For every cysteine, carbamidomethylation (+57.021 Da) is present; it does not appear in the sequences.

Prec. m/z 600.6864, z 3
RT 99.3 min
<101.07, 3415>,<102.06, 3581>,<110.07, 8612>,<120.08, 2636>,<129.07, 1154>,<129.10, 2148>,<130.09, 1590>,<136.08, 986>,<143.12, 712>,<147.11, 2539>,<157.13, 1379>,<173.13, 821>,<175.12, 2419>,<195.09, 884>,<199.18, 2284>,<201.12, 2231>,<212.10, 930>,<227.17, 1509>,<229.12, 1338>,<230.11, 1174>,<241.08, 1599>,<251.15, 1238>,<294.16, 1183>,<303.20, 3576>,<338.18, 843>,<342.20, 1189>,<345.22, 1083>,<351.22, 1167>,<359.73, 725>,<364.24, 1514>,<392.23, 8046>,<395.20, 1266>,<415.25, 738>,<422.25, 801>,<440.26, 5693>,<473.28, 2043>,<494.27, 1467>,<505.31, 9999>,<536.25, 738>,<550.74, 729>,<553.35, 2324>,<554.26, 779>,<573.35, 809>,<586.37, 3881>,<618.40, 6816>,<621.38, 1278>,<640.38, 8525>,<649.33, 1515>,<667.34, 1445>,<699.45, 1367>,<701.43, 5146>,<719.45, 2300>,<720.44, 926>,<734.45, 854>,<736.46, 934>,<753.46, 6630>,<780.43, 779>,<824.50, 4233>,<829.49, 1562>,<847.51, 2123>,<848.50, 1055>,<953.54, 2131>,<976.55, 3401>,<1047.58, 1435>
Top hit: unassigned

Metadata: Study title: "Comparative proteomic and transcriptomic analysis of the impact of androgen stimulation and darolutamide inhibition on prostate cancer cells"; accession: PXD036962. Derived from Homo sapiens. Experimental condition: strain: VCaP; material: prostate cancer cell line. Digestion enzyme: trypsin. Peptides were fragmented with HCD and the spectra were recorded on Q Exactive Plus.